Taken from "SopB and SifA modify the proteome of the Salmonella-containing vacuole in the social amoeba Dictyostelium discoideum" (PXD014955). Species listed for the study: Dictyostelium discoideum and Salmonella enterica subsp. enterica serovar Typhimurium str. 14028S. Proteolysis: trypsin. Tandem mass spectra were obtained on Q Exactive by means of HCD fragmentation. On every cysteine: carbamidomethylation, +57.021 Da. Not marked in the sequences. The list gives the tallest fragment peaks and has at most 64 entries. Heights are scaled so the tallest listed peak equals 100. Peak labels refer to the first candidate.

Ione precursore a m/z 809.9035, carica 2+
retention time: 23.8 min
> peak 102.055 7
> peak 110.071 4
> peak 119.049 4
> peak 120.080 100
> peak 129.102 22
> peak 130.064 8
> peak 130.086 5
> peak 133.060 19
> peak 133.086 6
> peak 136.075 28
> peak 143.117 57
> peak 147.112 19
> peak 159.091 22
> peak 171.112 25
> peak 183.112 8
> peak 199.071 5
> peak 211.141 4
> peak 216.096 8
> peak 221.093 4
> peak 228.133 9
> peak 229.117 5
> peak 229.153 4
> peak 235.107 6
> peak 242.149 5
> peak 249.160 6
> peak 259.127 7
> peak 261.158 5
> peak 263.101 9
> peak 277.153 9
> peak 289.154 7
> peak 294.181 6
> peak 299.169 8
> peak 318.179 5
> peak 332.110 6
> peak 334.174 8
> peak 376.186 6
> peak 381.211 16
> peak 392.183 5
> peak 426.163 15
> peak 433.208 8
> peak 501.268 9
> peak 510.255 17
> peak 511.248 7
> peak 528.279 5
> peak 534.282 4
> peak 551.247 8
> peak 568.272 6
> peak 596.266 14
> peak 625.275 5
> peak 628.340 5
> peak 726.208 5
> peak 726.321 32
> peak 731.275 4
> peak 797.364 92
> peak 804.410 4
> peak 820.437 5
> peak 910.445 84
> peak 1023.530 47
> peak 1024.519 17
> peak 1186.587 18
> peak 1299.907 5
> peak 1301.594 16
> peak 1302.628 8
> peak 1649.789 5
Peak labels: {"imm. E": 102.055, "imm. F": 120.080, "y1-H2O": 129.102, "y1-NH3": 130.086, "imm. Y": 136.075, "a2": 143.117, "y1": 147.112, "b2": 171.112, "internal SF": 235.107, "internal LF": 261.158, "internal FD": 263.101, "y2-NH3": 277.153, "y2": 294.181, "b3": 318.179, "internal LFD": 376.186, "y3": 381.211, "internal FDY": 426.163, "b4": 433.208, "y4": 510.255, "a5": 568.272, "b5": 596.266, "y5": 625.275, "y6": 726.321, "y7": 797.364, "y8": 910.445, "y9": 1023.530, "y10": 1186.587}
Top hit: GLFDYLIATDESFK
P(correct): 99%
Modifications: none
Matched intensity: 71%
From protein: Probable ATP-dependent RNA helicase ddx56 (ddx56, Q54VF1)
Protein positions: 319-332
Organism: Dictyostelium discoideum
Observed mass: 1617.792 Da
Stretches of unproven order: G1-L2